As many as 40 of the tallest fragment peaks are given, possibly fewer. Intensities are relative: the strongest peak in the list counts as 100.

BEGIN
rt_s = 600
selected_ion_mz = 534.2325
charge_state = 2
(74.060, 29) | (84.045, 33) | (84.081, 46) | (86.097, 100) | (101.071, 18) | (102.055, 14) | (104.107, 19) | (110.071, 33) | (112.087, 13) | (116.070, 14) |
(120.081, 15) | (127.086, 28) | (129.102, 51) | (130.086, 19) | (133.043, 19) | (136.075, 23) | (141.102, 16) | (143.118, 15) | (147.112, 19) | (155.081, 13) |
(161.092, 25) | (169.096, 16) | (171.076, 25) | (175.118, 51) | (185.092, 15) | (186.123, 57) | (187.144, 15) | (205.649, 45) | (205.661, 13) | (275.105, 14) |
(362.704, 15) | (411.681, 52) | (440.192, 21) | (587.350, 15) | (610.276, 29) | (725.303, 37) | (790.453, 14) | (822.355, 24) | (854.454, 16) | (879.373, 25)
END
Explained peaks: y1 +R (175.118); y4 +C[Propionamide]NF (610.276); y5 +D (725.303); y6 +P (822.355); y6++ (411.681); y7 +G (879.373); y7++ (440.192); b2-H2O (171.076); a1 (74.060); a2 (161.092); imm R-NH3 (112.087); imm F (120.081)
First choice: TSGPDC[Propionamide]NFR
Posterior probability: 0.70
Also possible: nothing close
Neutral mass: 1066.450 Da

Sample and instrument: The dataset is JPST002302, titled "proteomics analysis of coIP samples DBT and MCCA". The sample was sourced from Mus musculus. For digestion, trypsin was used. Note that the data were acquired on Q Exactive with HCD fragmentation.